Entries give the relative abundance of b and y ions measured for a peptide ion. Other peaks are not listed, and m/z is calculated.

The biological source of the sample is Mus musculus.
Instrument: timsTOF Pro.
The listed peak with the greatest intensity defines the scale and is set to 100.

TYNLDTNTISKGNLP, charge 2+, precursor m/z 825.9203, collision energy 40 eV
m/z: 379.161 relInt: 50 label: b3
m/z: 492.245 relInt: 86 label: b4
m/z: 528.314 relInt: 90 label: y5
m/z: 607.272 relInt: 83 label: b5
m/z: 615.346 relInt: 92 label: y6
m/z: 708.320 relInt: 70 label: b6
m/z: 728.430 relInt: 78 label: y7
m/z: 822.363 relInt: 66 label: b7
m/z: 829.478 relInt: 100 label: y8
m/z: 923.411 relInt: 95 label: b8
m/z: 943.521 relInt: 33 label: y9
m/z: 1036.495 relInt: 50 label: b9
m/z: 1044.568 relInt: 60 label: y10

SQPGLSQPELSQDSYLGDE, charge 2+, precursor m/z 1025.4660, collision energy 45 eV
m/z: 370.172 relInt: 22 label: b4
m/z: 433.193 relInt: 100 label: y4
m/z: 483.256 relInt: 31 label: b5
m/z: 570.288 relInt: 21 label: b6
m/z: 596.256 relInt: 18 label: y5
m/z: 683.288 relInt: 8 label: y6
m/z: 698.347 relInt: 50 label: b7
m/z: 924.442 relInt: 21 label: b9
m/z: 1013.406 relInt: 63 label: y9
m/z: 1037.526 relInt: 38 label: b10

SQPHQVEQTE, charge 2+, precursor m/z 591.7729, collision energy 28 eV
m/z: 377.167 relInt: 64 label: y3
m/z: 450.210 relInt: 19 label: b4
m/z: 506.209 relInt: 35 label: y4
m/z: 578.268 relInt: 34 label: b5
m/z: 677.337 relInt: 55 label: b6
m/z: 806.379 relInt: 74 label: b7
m/z: 934.438 relInt: 100 label: b8
m/z: 967.448 relInt: 31 label: y8
m/z: 1035.485 relInt: 14 label: b9